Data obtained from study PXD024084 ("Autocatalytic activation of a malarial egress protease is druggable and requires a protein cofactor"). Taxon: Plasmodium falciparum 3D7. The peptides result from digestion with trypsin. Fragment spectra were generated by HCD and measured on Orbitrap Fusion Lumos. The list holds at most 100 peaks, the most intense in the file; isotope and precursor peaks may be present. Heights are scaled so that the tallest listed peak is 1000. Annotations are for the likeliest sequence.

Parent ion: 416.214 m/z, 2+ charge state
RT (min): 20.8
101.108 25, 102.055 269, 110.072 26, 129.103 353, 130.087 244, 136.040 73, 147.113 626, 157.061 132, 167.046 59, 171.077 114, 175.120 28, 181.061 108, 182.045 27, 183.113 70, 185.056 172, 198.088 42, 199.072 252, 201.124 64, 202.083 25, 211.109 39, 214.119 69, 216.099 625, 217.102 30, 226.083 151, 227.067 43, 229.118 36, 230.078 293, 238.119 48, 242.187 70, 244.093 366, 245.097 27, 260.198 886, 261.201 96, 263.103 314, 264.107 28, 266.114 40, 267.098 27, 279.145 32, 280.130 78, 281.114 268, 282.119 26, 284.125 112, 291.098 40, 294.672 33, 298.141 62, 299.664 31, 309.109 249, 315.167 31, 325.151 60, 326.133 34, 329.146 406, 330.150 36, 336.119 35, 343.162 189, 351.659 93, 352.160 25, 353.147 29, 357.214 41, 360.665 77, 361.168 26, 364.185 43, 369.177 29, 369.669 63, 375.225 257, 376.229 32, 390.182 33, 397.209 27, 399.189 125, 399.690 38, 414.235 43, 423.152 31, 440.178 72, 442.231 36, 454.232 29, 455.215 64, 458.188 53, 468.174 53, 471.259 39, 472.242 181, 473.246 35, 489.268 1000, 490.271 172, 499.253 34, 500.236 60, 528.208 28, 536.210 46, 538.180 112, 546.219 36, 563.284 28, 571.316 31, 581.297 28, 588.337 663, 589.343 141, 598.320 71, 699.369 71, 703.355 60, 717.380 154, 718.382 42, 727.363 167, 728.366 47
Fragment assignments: 147.113 = y1 +K, 260.198 = y2 +L, 375.225 = y3 +D, 489.268 = y4 +N, 588.337 = y5 +V, 294.672 = y5^2, 717.380 = y6 +E, 244.093 = b2 +NE, 343.162 = b3 +V, 129.103 = y1-H2O, 130.087 = y1-NH3, 242.187 = y2-H2O, 357.214 = y3-H2O, 471.259 = y4-H2O, 472.242 = y4-NH3, 571.316 = y5-NH3, 699.369 = y6-H2O, 226.083 = b2-H2O, 227.067 = b2-NH3, 325.151 = b3-H2O, 326.133 = b3-NH3, 440.178 = b4-NH3, 216.099 = a2, 315.167 = a3, 201.124 = internal EV-CO, 202.083 = internal ND-CO, 211.109 = internal EV-H2O, 214.119 = internal VN, 229.118 = internal EV, 230.078 = internal ND, 329.146 = internal VND, 442.231 = internal VNDL, 458.188 = internal EVND, 101.108 = imm(K), 102.055 = imm(E), 217.102 = a2 13C, 245.097 = b2 13C, 261.201 = y2 13C, 330.150 = internal VND 13C, 376.229 = y3 13C, 473.246 = y4-NH3 13C, 490.271 = y4 13C, 589.343 = y5 13C, 718.382 = y6 13C
Proposed peptide: NEVNDLK, high, 99%
Elemental formula: C34H58N10O14
Explained intensity: 67%
Cleavages seen: 6 of 6
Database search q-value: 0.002
Protein match: Merozoite surface protein MSA180 (PF3D7_1014100, Q8IJQ4)
Precursor neutral mass: 830.413 Da
Peptide ends: one end was not made by the enzyme
Residues whose order the peaks leave open: none